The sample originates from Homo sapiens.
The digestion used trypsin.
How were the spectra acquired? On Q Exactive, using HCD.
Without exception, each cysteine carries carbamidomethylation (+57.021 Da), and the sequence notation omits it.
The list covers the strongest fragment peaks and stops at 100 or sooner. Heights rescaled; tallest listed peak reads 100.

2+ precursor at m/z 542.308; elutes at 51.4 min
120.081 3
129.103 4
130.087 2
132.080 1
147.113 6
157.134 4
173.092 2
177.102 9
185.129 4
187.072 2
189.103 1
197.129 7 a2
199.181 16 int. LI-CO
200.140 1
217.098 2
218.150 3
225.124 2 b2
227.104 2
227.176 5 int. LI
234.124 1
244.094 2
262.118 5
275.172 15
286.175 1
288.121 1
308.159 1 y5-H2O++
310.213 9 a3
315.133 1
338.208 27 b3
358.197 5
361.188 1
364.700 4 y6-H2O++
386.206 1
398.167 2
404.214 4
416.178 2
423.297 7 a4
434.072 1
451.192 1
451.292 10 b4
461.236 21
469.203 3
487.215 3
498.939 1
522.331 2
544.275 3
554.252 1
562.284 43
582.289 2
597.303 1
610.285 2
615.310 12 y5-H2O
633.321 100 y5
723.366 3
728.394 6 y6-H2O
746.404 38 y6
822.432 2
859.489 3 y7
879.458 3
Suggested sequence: [-17.0265]-QLIIDLETR (0.75) or anything else (0.25)
Observed mass: 1082.601 Da